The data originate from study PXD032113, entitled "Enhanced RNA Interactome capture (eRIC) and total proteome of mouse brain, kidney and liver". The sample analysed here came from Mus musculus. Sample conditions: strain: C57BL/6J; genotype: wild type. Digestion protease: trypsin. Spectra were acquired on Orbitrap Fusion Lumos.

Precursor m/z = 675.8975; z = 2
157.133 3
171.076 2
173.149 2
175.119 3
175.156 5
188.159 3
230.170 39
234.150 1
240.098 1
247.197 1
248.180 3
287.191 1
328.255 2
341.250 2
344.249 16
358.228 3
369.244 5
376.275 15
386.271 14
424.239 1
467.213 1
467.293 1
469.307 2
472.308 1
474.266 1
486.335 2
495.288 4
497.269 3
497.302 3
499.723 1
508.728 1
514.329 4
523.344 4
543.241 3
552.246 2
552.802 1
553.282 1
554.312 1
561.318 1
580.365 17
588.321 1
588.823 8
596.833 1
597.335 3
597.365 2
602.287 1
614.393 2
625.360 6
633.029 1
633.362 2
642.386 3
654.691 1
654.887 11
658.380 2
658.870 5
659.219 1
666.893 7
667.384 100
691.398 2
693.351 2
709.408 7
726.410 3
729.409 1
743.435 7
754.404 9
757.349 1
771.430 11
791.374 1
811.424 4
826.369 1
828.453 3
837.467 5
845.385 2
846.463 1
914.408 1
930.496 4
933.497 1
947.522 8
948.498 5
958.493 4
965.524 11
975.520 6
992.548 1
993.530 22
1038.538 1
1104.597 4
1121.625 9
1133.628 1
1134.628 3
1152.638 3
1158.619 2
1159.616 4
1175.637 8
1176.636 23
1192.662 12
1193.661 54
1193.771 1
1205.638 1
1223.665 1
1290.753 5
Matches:
  (+229.16)-RQQEGFK(+229.16) [confident, 99%]
Mods: a TMT 6/10/11-plex tag on the N-terminus and a TMT 6/10/11-plex tag on K7; Mass error: -1.2 ppm; Share of listed intensity explained: 50%; Species: Mus musculus; Observed mass: 1349.780 Da; Order not shown by the fragments: none
Fragment assignments:
- 230.170: tag ion
- 376.275: y1
- 386.271: b1
- 474.266: y6-H2O^2
- 486.335: a2
- 497.302: b2-NH3
- 514.329: b2
- 523.344: y2
- 580.365: y3
- 614.393: a3
- 625.360: b3-NH3
- 642.386: b3
- 666.893: precursor-H2O^2
- 667.384: precursor-NH3^2
- 691.398: y4-H2O
- 709.408: y4
- 743.435: a4
- 754.404: b4-NH3
- 771.430: b4
- 811.424: b5-NH3
- 828.453: b5
- 837.467: y5
- 947.522: y6-H2O
- 948.498: y6-NH3
- 958.493: b6-NH3
- 965.524: y6
- 975.520: b6